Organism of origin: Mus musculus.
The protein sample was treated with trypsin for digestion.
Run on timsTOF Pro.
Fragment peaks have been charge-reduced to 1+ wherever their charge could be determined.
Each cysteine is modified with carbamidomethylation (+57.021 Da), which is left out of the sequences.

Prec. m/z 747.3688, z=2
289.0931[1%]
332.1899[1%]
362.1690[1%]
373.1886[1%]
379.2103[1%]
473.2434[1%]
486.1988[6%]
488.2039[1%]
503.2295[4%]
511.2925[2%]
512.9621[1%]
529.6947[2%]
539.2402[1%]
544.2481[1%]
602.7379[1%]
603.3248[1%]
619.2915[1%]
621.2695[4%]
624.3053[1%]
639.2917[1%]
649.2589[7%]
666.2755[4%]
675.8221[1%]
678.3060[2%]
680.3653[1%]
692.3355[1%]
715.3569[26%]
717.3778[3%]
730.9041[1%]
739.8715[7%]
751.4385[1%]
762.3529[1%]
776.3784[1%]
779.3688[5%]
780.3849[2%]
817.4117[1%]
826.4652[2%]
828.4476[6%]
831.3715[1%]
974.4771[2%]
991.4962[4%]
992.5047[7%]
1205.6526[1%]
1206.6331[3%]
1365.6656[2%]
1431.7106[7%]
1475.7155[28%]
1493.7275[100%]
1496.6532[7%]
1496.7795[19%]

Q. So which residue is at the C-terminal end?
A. Lysine, i.e. K.

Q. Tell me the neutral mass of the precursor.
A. First m/z − 1.00728, then × 2: 1492.723 Da.

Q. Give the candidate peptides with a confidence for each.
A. QCK[hydroxyisobutyryl]YLPENDLK
Assignment confidence: strong

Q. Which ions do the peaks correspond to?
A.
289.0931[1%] b2
332.1899[1%] unassigned
362.1690[1%] unassigned
373.1886[1%] unassigned
379.2103[1%] unassigned
473.2434[1%] unassigned
486.1988[6%] b3-NH3
488.2039[1%] unassigned
503.2295[4%] b3
511.2925[2%] unassigned
512.9621[1%] unassigned
529.6947[2%] unassigned
539.2402[1%] unassigned
544.2481[1%] unassigned
602.7379[1%] unassigned
603.3248[1%] y9++
619.2915[1%] unassigned
621.2695[4%] unassigned
624.3053[1%] unassigned
639.2917[1%] unassigned
649.2589[7%] b4-NH3
666.2755[4%] unassigned
675.8221[1%] unassigned
678.3060[2%] unassigned
680.3653[1%] unassigned
692.3355[1%] unassigned
715.3569[26%] y6
717.3778[3%] unassigned
730.9041[1%] unassigned
739.8715[7%] unassigned
751.4385[1%] unassigned
762.3529[1%] b5-NH3
776.3784[1%] unassigned
779.3688[5%] b5
780.3849[2%] unassigned
817.4117[1%] unassigned
826.4652[2%] unassigned
828.4476[6%] y7
831.3715[1%] unassigned
974.4771[2%] y8-NH3
991.4962[4%] y8
992.5047[7%] unassigned
1205.6526[1%] y9
1206.6331[3%] unassigned
1365.6656[2%] y10
1431.7106[7%] unassigned
1475.7155[28%] unassigned
1493.7275[100%] p
1496.6532[7%] unassigned
1496.7795[19%] unassigned

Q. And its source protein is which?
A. Serine/threonine-protein phosphatase 6 catalytic subunit (Ppp6c, Q9CQR6), residues 15 to 25.

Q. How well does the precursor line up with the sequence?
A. Calculated m/z: 747.3689; error: -0.1 ppm.